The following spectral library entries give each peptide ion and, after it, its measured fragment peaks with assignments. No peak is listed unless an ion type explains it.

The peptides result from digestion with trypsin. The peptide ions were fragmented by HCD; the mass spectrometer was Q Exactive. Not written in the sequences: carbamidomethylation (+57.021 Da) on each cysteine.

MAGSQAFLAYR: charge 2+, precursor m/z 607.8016
#1 86.096  86.70 [immonium L/I]
#2 101.071  26.78 [immonium Q]
#3 104.053  78.40 [immonium M]
#4 120.081  17.32 [immonium F]
#5 175.090  100.00 [a2]
#6 175.119  31.02 [y1]
#7 203.085  73.63 [b2]
#8 216.098  17.23 [internal-SQ]
#9 255.109  14.87 [internal-GSQ-18]
#10 260.106  26.50 [b3]
#11 273.118  12.88 [internal-GSQ]
#12 338.181  18.44 [y2]
#13 409.219  45.32 [y3]
#14 522.302  47.65 [y4]
#15 669.372  76.46 [y5]
#16 740.410  86.17 [y6]
#17 868.466  33.96 [y7]
#18 955.493  21.63 [y8]
#19 1012.518  79.69 [y9]
#20 1083.554  28.80 [y10]
Reliability: 99%

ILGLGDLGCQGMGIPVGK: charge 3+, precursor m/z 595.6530
#1 129.102  5.65 [y1-18]
#2 133.043  11.91 [immonium C(cam)]
#3 143.118  7.19 [internal-LG-28]
#4 169.133  9.83 [internal-PV-28]
#5 171.113  5.26 [internal-LG]
#6 186.123  5.75 [y2-18]
#7 197.129  7.35 [internal-PV]
#8 199.180  23.74 [a2]
#9 201.123  5.23 [internal-DL-28]
#10 204.134  29.47 [y2]
#11 227.175  13.90 [b2]
#12 229.118  4.90 [internal-DL]
#13 254.150  5.97 [internal-PVG]
#14 284.197  11.22 [b3]
#15 303.202  5.98 [y3]
#16 343.161  8.45 [internal-GLGD]
#17 382.245  5.66 [y4-18]
#18 400.256  100.00 [y4]
#19 569.330  12.65 [b6]
#20 570.361  24.73 [y6]
#21 701.401  7.99 [y7]
#22 758.425  19.95 [y8]
#23 869.456  6.50 [y9-17]
Reliability: 99%

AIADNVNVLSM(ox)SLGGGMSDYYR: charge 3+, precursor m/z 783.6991
#1 175.119  8.75 [y1]
#2 185.128  11.33 [b2]
#3 214.119  5.37 [internal-NV]
#4 217.064  4.29 [internal-SM(ox)-18]
#5 235.074  8.91 [internal-SM(ox)]
#6 285.155  4.34 [internal-LGGG]
#7 301.116  3.91 [internal-ADN]
#8 400.180  4.10 [internal-ADNV]
#9 501.245  17.14 [y3]
#10 616.270  6.45 [y4]
#11 703.304  12.71 [y5]
#12 780.394  10.29 [b8-17]
#13 797.419  12.32 [b8]
#14 834.350  7.13 [y6]
#15 891.370  11.88 [y7]
#16 910.505  8.06 [b9]
#17 948.385  23.51 [y8]
#18 1005.410  100.00 [y9]
#19 1118.495  7.14 [y10]
#20 1205.515  12.40 [y11]
Reliability: 99%

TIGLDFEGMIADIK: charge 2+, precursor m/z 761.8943
#1 120.081  14.58 [immonium F]
#2 129.103  6.84 [y1-18]
#3 130.087  3.74 [y1-17]
#4 143.118  12.16 [internal-IG-28]
#5 147.113  8.25 [y1]
#6 171.113  6.35 [internal-IG]
#7 185.129  2.24 [internal-IA]
#8 187.145  100.00 [a2]
#9 215.140  24.69 [b2]
#10 254.151  2.20 [b3-18]
#11 260.197  11.90 [y2]
#12 272.161  25.37 [b3]
#13 286.141  7.35 [internal-GLD]
#14 300.156  2.74 [internal-IAD]
#15 375.225  4.59 [y3]
#16 446.263  8.64 [y4]
#17 449.168  2.61 [internal-DFEG]
#18 559.348  4.94 [y5]
#19 747.410  12.48 [y7]
#20 858.445  1.94 [y8-18]
#21 876.454  10.16 [y8]
#22 1023.526  7.08 [y9]
#23 1138.550  13.09 [y10]
#24 1308.656  17.47 [y12]
Reliability: 99%